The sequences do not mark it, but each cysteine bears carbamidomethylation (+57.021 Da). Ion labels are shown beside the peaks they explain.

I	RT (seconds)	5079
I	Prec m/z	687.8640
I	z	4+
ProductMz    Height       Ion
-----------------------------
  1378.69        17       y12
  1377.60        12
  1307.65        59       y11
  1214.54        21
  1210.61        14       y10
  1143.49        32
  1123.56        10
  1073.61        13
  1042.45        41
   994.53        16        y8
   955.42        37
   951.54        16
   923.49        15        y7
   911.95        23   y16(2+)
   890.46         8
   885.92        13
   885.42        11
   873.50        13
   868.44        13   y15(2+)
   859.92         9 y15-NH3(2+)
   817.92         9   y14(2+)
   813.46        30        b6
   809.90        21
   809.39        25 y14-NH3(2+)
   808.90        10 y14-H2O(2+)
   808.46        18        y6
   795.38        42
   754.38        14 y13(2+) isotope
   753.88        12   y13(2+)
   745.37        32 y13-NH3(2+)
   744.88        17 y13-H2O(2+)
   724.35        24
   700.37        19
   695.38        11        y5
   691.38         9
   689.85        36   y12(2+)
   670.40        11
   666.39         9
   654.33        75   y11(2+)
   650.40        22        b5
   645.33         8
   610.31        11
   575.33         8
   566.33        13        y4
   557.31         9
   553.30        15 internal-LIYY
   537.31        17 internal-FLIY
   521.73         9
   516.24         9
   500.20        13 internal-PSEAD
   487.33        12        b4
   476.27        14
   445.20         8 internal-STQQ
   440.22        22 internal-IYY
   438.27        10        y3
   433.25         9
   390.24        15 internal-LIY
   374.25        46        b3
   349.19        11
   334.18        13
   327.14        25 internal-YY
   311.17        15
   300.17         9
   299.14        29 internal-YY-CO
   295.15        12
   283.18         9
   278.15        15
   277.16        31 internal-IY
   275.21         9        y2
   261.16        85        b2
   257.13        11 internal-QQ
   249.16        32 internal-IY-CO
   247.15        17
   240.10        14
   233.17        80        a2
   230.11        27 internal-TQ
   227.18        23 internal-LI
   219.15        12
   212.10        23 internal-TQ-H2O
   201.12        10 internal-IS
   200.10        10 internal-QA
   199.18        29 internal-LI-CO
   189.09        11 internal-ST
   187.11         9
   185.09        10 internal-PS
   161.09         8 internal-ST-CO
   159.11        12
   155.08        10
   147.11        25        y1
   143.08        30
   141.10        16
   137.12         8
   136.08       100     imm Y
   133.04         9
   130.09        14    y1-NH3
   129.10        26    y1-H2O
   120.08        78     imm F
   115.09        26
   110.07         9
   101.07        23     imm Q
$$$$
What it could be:
1. LFLIYYISTQQAPSEADLEQYKK	99%
Mods: none | Formula: C128H194N28O39 | Theoretical neutral mass: 2747.4058 Da | Error: +7.7 ppm | Explained intensity: 66% | From protein: Sec1 family domain-containing protein 1 (SCFD1, Q8WVM8) | Neutral mass: 2747.427 Da | Residues whose order the peaks leave open: L1-F2, S14-E15

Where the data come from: The sample comes from Homo sapiens. Experimental condition: extract: whole proteome; method: triplex SILAC (light/medium/heavy), basic reversed-phase fractionation, Q Exactive; silac mix: light DMSO, medium lenalidomide 1 uM, heavy lenalidomide 10 uM; fraction: 14. The peptides come from proteins digested with trypsin. The spectra were recorded with HCD fragmentation.